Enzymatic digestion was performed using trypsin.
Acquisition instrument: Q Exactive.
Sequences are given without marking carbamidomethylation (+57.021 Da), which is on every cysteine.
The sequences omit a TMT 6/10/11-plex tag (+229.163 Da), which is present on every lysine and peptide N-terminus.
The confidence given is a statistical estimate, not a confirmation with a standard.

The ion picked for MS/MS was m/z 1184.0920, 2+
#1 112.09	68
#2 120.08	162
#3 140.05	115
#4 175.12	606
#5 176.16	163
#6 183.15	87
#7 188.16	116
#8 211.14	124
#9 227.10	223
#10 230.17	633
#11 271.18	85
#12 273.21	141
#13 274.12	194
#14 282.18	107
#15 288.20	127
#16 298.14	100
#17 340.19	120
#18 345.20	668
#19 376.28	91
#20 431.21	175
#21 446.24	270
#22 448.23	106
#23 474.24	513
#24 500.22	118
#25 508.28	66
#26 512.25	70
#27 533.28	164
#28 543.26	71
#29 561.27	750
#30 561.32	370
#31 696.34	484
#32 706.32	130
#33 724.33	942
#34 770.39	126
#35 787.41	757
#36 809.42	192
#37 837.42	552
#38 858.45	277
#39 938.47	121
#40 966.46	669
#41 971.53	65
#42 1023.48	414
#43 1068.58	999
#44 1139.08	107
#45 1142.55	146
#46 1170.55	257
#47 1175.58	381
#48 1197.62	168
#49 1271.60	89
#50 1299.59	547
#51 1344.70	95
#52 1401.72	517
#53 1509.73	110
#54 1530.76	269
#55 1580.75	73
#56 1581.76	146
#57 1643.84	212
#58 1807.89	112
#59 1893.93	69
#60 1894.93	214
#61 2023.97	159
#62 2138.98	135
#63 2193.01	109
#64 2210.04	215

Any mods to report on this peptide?
Modifications to report: none.

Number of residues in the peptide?
Number of residues: 18.

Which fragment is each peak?
mz,ion
175.12,y1+
288.20,y2+
448.23,y3+
561.32,y4+
787.41,y6+
858.45,y7+
971.53,y8+
1068.58,y9+
1197.62,y10+
1344.70,y11+
1401.72,y12+
1530.76,y13+
1643.84,y14+
1893.93,y16+
345.20,b1+
474.24,b2+
561.27,b3+
724.33,b4+
837.42,b5+
966.46,b6+
1023.48,b7+
1170.55,b8+
1299.59,b9+
1509.73,b11+
1580.75,b12+
271.18,y2-NH3+
431.21,y3-NH3+
770.39,y6-NH3+
938.47,y16-H2O++
543.26,b3-H2O+
706.32,b4-H2O+
446.24,a2+
533.28,a3+
696.34,a4+
809.42,a5+
1142.55,a8+
1271.60,a9+
1175.58,precursor-NH3++
183.15,int. PL-CO
211.14,int. PL
227.10,int. EP
274.12,int. IC
282.18,int. PLA
298.14,int. APE
340.19,int. EPL
500.22,int. PEIC
508.28,int. PLAPE
112.09,R-NH3 immonium
120.08,F immonium
230.17,intact tag

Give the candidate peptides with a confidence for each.
DESYLEGFEPLAPEICLR
Reliability: very high

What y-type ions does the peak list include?
y1, y2, y3, y4, y6, y7, y8, y9, y10, y11, y12, y13, y14 and y16.

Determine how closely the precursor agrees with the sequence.
The deviation from the calculated m/z of 1184.0906 is +1.2 ppm.

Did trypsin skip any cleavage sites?
No missed sites.